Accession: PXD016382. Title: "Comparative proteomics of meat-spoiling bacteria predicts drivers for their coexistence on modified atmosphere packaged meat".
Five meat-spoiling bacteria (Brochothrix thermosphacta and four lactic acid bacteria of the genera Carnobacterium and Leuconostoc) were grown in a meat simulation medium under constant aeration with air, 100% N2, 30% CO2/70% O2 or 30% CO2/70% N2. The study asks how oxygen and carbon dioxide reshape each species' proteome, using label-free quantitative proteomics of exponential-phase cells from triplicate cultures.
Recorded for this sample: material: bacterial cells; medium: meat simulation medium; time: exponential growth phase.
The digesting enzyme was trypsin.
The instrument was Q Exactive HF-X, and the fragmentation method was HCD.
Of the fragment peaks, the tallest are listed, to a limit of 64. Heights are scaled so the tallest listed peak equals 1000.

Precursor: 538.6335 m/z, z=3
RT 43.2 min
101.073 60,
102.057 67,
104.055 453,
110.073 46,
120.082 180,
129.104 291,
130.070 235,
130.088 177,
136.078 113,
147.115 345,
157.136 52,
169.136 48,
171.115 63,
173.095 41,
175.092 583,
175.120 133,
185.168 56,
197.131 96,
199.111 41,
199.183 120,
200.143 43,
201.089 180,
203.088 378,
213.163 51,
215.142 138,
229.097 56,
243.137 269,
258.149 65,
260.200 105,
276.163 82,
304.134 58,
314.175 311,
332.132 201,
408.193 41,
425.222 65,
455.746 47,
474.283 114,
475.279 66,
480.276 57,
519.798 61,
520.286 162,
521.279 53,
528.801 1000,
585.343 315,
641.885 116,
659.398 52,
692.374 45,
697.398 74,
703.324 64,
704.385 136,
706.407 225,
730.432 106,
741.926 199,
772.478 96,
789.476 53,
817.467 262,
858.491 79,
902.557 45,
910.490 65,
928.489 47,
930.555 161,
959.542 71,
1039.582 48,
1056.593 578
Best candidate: MAELLPTQANRLEK (99%)
Calculated mass: 1612.8607 Da
Error: +11.1 ppm
Intensity explained: 73%
Cleavages seen: 10 of 13
Protein match: P-type Cu(+) transporter (RAK27_17005, A0AAW9JU17)
Position in protein: 168-181
Interpreted peaks: 528.801 (y(9)^2+); 175.092 (a(2)); 1056.593 (y(9)); 104.055 (imm M); 203.088 (b(2)); 147.115 (y(1)); 585.343 (y(10)^2+); 314.175 (AEL internal); 129.104 (y(1)-H2O); 243.137 (EL internal); 130.070 (y(2)-NH3^2+); 706.407 (y(12)^2+); 332.132 (b(3)); 741.926 (y(13)^2+); 201.089 (AE internal); 130.088 (y(1)-NH3); 520.286 (y(9)-NH3^2+); 215.142 (EL-CO internal); 641.885 (y(11)^2+); 730.432 (y(6)); 858.491 (y(7)); 697.398 (y(12)-H2O^2+); 959.542 (y(8)); 102.057 (imm E); 258.149 (y(2)-H2O); 171.115 (PT-CO internal); 519.798 (y(9)-H2O^2+); 101.073 (imm Q); 304.134 (a(3)); 480.276 (y(8)^2+); 659.398 (y(5)); 173.095 (AE-CO internal); 199.111 (PT internal)